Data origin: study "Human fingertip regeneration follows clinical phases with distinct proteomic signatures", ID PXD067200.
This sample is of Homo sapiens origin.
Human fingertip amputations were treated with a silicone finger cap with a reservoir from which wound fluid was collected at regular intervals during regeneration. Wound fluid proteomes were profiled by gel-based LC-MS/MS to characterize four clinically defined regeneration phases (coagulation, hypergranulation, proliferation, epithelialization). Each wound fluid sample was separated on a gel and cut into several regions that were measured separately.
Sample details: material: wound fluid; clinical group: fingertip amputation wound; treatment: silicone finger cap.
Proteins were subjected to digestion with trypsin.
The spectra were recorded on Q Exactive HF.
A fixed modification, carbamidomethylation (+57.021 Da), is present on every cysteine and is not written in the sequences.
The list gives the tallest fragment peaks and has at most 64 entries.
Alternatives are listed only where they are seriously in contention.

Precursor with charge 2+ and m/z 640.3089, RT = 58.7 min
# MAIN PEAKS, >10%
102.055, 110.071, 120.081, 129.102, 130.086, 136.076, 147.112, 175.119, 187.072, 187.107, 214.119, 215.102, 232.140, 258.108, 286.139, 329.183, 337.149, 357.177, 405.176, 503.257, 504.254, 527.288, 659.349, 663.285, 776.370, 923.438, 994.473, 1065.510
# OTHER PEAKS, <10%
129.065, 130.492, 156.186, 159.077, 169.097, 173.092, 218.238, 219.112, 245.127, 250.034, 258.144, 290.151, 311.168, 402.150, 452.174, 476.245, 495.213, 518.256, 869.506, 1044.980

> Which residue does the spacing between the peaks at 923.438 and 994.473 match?
For a gap of 71.035, the match is alanine (A), with residue mass 71.037.

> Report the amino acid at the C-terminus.
Residue: arginine (R).

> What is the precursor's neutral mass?
Applying (m/z − 1.00728) × 2 yields 1278.603 Da.

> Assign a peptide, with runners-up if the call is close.
- VDAAFICPGSSR	99%

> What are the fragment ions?
120.081  immonium F
159.077  internal DA-28
175.119  y1
187.072  internal DA
187.107  a2
215.102  b2
219.112  internal AF
245.127  y2-17
258.108  internal DAA
258.144  a3
286.139  b3
290.151  internal AAF
329.183  a4
357.177  b4
405.176  internal DAAF
503.257  y5
663.285  y6
776.370  y7
923.438  y8
994.473  y9
1065.510  y10

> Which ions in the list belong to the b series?
b2, b3 and b4.